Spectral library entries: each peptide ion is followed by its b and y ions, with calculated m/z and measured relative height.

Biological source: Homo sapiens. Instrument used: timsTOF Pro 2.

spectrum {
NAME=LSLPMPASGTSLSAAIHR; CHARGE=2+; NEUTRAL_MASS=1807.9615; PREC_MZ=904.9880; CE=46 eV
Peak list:
201.123 46 "b2"; 312.178 35 "y2"; 411.260 31 "b4"; 425.262 74 "y3"
496.299 74 "y4"; 542.301 25 "b5"; 567.336 45 "y5"; 654.368 23 "y6"
710.391 33 "b7"; 767.452 32 "y7"; 797.423 37 "b8"; 854.444 23 "b9"
854.484 38 "y8"; 955.492 12 "b10"; 955.532 33 "y9"; 1012.553 56 "y10"
1099.585 73 "y11"; 1155.608 24 "b12"; 1170.623 58 "y12"; 1267.675 100 "y13"
1398.716 29 "y14"; 1495.769 27 "y15"; 1497.798 19 "b16"; 1608.853 5 "y16"
}

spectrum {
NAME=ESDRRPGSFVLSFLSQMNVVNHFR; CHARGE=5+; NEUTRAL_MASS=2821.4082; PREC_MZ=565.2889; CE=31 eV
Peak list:
322.187 29 "y2"; 336.682 46 "y5++"; 443.212 39 "b8++"; 459.246 38 "y3"
508.758 31 "y8++"; 516.747 51 "b9++"; 566.281 38 "b10++"; 616.304 100 "y10++"
622.823 38 "b11++"; 666.339 38 "b12++"; 672.358 18 "y5"; 672.846 44 "y11++"
739.873 43 "b13++"; 746.380 22 "y12++"; 771.426 15 "y6"; 796.415 33 "b14++"
1016.509 11 "y8"
}

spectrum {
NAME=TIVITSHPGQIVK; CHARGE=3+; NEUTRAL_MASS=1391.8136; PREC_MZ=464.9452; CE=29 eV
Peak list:
246.181 48 "y2"; 314.207 28 "b3"; 359.265 69 "y3"; 389.732 45 "y7++"
425.245 35 "b8++"; 433.248 69 "y8++"; 483.772 66 "y9++"; 487.324 23 "y4"
540.314 81 "y10++"; 544.345 47 "y5"; 589.848 41 "y11++"; 641.398 100 "y6"
646.390 36 "y12++"; 778.457 35 "y7"; 865.489 22 "y8"; 906.504 18 "b9"
966.537 17 "y9"; 1079.621 18 "y10"
}

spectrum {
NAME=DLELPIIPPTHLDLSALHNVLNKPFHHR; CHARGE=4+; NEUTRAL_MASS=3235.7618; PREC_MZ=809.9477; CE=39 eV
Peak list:
358.161 53 "b3"; 449.237 29 "y3"; 471.245 69 "b4"; 596.305 40 "y4"
681.382 73 "b6"; 693.358 71 "y5"; 699.879 68 "y11++"; 794.466 54 "b7"
821.453 65 "y6"; 863.475 30 "b16++"; 891.997 42 "y15++"; 935.496 39 "y7"
1048.580 65 "y8"; 1173.633 100 "y20++"; 1222.159 36 "y21++"; 1226.678 43 "b11"
1261.691 30 "y10"
}

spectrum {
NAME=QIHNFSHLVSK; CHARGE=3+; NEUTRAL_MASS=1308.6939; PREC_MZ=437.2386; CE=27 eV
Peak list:
292.182 83 "y5++"; 333.213 56 "y3"; 432.709 100 "b7++"; 446.297 51 "y4"
466.253 64 "y8++"; 534.783 68 "y9++"; 583.356 49 "y5"; 670.388 50 "y6"
931.500 58 "y8"
}

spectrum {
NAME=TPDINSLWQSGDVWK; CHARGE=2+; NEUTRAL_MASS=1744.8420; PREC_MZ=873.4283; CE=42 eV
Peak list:
314.135 34 "b3"; 333.192 46 "y2"; 427.219 49 "b4"; 432.261 45 "y3"
541.262 48 "b5"; 547.287 52 "y4"; 628.294 35 "b6"; 691.341 57 "y6"
741.378 100 "b7"; 819.400 38 "y7"; 927.457 31 "b8"; 1005.479 71 "y8"
1055.516 27 "b9"; 1118.563 34 "y9"; 1205.595 22 "y10"; 1314.596 33 "b12"
1319.638 27 "y11"
}

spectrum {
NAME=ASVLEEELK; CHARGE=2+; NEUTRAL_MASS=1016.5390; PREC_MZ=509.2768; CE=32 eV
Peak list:
258.145 49 "b3"; 371.229 79 "b4"; 518.282 38 "y4"; 629.314 65 "b6"
647.325 97 "y5"; 760.409 100 "y6"
}